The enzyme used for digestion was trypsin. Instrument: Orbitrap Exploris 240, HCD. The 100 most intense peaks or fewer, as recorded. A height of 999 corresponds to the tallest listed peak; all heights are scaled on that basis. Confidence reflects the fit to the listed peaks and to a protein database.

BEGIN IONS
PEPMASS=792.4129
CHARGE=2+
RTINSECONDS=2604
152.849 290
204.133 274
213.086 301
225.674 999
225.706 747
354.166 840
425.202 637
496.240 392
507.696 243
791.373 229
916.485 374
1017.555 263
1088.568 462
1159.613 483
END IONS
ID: [+27.9949]-LPDAAATELEELVGK (40%)
Measured neutral mass: 1582.811 Da
Peak identities: b3 (354.17) | b4 (425.20) | y11 (1159.61) | y10 (1088.57) | b5 (496.24) | y8 (916.49) | int(PD) (213.09) | y2 (204.13) | y9 (1017.56)